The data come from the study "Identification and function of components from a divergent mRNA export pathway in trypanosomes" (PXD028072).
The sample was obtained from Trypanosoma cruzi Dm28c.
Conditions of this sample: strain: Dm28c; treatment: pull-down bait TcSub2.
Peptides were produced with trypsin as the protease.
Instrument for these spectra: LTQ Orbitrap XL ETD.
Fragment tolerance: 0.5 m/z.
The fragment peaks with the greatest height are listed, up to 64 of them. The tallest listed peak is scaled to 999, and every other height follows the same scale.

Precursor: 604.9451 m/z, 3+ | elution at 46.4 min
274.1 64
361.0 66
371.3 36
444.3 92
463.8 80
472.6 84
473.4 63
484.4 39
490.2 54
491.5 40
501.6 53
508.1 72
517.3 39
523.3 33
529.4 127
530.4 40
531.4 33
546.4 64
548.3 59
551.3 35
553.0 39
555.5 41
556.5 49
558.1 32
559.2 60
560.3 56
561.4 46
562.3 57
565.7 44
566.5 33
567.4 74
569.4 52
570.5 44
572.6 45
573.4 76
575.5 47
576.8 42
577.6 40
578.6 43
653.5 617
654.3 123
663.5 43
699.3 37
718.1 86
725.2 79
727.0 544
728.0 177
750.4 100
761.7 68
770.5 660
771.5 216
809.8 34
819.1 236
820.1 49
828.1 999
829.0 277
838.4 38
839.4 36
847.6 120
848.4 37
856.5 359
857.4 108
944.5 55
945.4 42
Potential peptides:
1. TGDSFTFIGHSDGC(cam)LAK, probability 99%
Mods: carbamidomethylation on C14
Formula: C78H117N21O27S
Calculated mass: 1811.8148 Da
Intensity explained: 62%
Neutral mass: 1811.813 Da
Order not shown by the fragments: T6-F7, S11-D12, G13-K17
Fragment matches: b3+ = 274.1, b4+ = 361.0, y8++ = 444.3, b9++ or y9-H2O++ = 463.8, y9++ = 472.6, b5+ = 508.1, y10++ = 529.4, y5+ = 548.3, y12++ = 653.5, y13-H2O++ = 718.1, y13++ = 727.0, y7+ = 750.4, y14++ = 770.5, y15-H2O++ = 819.1, y15++ = 828.1, y16-H2O++ = 847.6, y16++ = 856.5, y9+ = 944.5, y9+ 13C = 945.4